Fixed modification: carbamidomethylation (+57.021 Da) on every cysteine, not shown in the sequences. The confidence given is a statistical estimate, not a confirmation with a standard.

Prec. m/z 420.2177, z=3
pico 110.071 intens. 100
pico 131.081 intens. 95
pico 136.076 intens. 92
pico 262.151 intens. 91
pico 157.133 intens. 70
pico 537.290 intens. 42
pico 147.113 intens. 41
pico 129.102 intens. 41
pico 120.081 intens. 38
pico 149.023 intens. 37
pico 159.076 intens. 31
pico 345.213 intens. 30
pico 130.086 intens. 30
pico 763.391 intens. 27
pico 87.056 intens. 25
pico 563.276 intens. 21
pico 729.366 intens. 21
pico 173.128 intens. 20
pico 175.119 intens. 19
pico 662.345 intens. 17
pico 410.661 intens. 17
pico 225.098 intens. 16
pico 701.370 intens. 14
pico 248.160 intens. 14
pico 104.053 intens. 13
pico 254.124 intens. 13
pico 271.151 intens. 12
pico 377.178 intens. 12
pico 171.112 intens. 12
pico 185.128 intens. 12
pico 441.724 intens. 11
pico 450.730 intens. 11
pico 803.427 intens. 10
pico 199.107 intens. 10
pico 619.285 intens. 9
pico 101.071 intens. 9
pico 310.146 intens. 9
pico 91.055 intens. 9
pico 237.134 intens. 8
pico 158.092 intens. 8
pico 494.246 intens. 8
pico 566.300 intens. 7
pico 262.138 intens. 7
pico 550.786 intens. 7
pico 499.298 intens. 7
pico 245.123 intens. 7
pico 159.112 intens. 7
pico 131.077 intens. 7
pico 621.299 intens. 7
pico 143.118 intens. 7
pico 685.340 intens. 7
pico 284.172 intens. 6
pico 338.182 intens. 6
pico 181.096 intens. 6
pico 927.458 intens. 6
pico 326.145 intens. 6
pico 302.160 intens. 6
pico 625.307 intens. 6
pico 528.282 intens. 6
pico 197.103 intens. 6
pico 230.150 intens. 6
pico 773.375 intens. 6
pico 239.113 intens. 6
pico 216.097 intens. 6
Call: SALSHTVSVDSR
Reliability: near certain, 99%
PTMs: none
Formula: C51H87N17O20
Error: -0.0 ppm
Share of listed intensity explained: 38%
Bond coverage: 9 of 11
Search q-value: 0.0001
Observed mass: 1257.631 Da
Order not shown by the fragments: S1-A2, S8-V9
Peak identities: 110.071 (H immonium); 131.081 (a2); 158.092 (y1-17); 159.076 (b2); 175.119 (y1); 245.123 (y2-17); 262.151 (y2); 326.145 (int SHT); 338.182 (int LSH); 377.178 (y3); 441.724 (y8-18^2); 450.730 (y8^2); 494.246 (y9^2); 550.786 (y10^2); 563.276 (y5); 662.345 (y6); 763.391 (y7)

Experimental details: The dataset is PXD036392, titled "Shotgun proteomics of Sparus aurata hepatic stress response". The biological source of the sample is Sparus aurata. Sample conditions: material: liver; trial: net handling; time: 45 days. Peptides were produced with trypsin as the protease. The instrument used was Q Exactive.